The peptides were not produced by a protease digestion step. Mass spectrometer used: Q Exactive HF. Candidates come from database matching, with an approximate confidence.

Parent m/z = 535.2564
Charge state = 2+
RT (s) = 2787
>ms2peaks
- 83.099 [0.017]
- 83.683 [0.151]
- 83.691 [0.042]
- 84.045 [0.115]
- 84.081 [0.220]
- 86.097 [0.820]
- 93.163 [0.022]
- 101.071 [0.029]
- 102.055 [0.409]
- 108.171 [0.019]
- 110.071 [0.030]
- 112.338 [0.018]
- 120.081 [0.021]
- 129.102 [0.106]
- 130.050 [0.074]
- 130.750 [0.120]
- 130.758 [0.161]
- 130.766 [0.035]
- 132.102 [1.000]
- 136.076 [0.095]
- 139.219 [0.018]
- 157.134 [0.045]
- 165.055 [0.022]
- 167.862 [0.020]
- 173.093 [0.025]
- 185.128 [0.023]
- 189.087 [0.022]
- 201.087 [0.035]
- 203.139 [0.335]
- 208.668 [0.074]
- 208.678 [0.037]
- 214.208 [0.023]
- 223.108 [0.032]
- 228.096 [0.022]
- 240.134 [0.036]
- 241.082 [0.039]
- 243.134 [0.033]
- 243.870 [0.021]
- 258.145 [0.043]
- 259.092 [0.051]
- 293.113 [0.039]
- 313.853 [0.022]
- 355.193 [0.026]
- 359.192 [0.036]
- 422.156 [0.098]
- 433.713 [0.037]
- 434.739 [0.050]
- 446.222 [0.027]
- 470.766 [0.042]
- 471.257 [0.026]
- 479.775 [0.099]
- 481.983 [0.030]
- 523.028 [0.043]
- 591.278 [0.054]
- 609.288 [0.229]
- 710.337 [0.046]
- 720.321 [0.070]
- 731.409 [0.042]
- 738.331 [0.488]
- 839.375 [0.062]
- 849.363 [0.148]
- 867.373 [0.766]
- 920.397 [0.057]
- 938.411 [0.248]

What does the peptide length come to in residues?
9 residues.

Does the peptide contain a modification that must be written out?
No, there is none to report.

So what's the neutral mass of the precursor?
With 1.00728 as the proton mass, (m/z − 1.00728) × 2 = 1068.498 Da.

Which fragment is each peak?
y1 132.102; L/I immonium 86.097; b7 867.373; b6 738.331; E immonium 102.055; y2 203.139; b8 938.411; b5 609.288; K-NH3 immonium 84.081; b7-H2O 849.363; E-H2O immonium 84.045; internal YEE 422.156; Y immonium 136.076; b6-H2O 720.321; a7 839.375; b8-H2O 920.397; b5-H2O 591.278; internal EE 259.092; a6 710.337; b2 258.145; internal EE-H2O 241.082; internal YE 293.113; b3 359.192; b2-H2O 240.134; internal EA 201.087; b4 446.222; internal EA-CO 173.093; y2-H2O 185.128; internal TS 189.087

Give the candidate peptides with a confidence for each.
KETSYEEAL
Estimated confidence: confident, 99%

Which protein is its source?
Ribosome-binding protein 1 (RRBP1, Q9P2E9), residues 34 to 42.

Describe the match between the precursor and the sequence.
Error +0.7 ppm vs. calculated m/z 535.2560.

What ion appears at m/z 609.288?
m/z 609.288 is assigned as b5, that is, the first 5 residues (KETSY), charge 1+.

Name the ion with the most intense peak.
The peak at m/z 132.102 is y1: the last residue (L), charge 1+.